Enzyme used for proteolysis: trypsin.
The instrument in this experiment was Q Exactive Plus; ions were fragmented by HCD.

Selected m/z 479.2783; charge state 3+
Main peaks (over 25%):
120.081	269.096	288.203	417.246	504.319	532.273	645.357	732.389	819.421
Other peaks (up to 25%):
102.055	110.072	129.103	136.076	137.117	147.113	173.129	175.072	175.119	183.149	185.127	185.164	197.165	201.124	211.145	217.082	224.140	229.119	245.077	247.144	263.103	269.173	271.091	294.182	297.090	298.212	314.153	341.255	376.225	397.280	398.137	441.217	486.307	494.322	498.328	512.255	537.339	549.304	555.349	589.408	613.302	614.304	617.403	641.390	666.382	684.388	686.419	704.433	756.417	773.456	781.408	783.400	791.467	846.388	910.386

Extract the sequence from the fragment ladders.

With a charge of 3+, the precursor at m/z 479.2783 amounts to 1434.813 Da as a neutral molecule.

With water plus a proton (19.018) as the starting point, the y ladder from the C-terminus reads:
y1 175.119: +156.101 = R
y2 288.203: +113.084 = L/I
y3 417.246: +129.043 = E
y4 532.273: +115.027 = D
y5 645.357: +113.084 = L/I
y6 732.389: +87.032 = S
y7 819.421: +87.032 = S
Last y -> MH+ (whole peptide): 616.40 = an unread stretch

b ladder, read from the N-terminal end, beginning with a proton (1.007):
b? 341.255: +340.248 = an unread stretch
b? 504.319: +163.064 = Y
b? 617.403: +113.084 = L/I
b? 704.433: +87.030 = S
b? 791.467: +87.034 = S

Putting the steps together: <gap 340.248>YLSSLDELR. This is not a full sequence. L = Leu or Ile.

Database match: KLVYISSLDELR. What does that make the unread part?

340.248 Da is KLV, whose residues add up to 340.247.
Its calculated mass is 1434.808 Da, and the precursor gives 1434.813.

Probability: 0.99
Fragment annotation: {"y1": 175.119, "y2": 288.203, "y3": 417.246, "y4": 532.273, "y5": 645.357, "y6": 732.389, "y7": 819.421, "b3": 341.255, "b4": 504.319, "b5": 617.403, "b6": 704.433, "b7": 791.467, "b4-H2O": 486.307, "b6-H2O": 686.419, "b7-H2O": 773.456, "a5": 589.408, "internal-IS-CO": 173.129, "internal-SS": 175.072, "internal-IS": 201.124, "internal-DE-CO": 217.082, "internal-LD": 229.119, "internal-DE": 245.077, "internal-LVY": 376.225, "immonium E": 102.055, "immonium Y": 136.076}